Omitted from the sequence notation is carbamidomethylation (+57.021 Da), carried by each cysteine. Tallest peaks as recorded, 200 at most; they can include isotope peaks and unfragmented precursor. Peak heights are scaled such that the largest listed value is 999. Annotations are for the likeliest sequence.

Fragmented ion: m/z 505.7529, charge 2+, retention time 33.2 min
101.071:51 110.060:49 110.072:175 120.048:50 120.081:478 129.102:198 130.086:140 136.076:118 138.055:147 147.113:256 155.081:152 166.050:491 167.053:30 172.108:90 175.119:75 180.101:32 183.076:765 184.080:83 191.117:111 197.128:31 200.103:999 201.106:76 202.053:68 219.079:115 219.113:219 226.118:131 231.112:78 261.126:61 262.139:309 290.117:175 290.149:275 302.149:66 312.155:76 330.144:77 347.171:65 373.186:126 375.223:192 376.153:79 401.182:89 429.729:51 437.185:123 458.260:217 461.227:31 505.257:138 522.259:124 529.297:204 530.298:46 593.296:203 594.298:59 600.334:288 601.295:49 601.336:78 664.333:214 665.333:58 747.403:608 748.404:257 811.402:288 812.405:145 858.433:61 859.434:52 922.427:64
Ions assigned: y1 (147.113), y2 (262.139), y3 (375.223), y4 (522.259), y5 (593.296), y6 (664.333), y7 (811.402), b2 (200.103), b3 (347.171), y1-H2O (129.102), y1-NH3 (130.086), y4-CH4SO (458.260), y5-CH4SO (529.297), y6-CH4SO (600.334), y7-CH4SO (747.403), y8-NH3 (922.427), y8-H2O²⁺ (461.227), b2-NH3 (183.076), b3-NH3 (330.144), b4-NH3 (401.182), a2 (172.108), int(FA-CO) (191.117), int(AM[+15.9949]) (219.079), int(FA) (219.113), int(M[+15.9949]L) (261.126), int(AAM[+15.9949]) (290.117), int(FAA) (290.149), int(M[+15.9949]LD) (376.153), int(FAAM[+15.9949]) (437.185), imm. Q (101.071), imm. F (120.081), b2-NH3 M+1 (184.080), b2 M+1 (201.106), y5-CH4SO M+1 (530.298), y5 M+1 (594.298), y6-CH4SO M+1 (601.336), y6 M+1 (665.333), y7-CH4SO M+1 (748.404), y7 M+1 (812.405)
Proposed sequence: AQFAAM[+15.9949]LDK
How sure: 0.99
Next best: none
Mods: oxidation on M6
Elemental formula: C44H71N11O14S
Error: +1.0 ppm
Cleavages seen: 7 of 8
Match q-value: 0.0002
Protein match: SLH domain-containing protein (sek0027, Q8GMR4)
Protein positions: 76-84
Species: Synechococcus elongatus

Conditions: Species: Synechococcus elongatus PCC 7942 = FACHB-805. Cleaved with trypsin. Measurements were performed with Q Exactive as the instrument.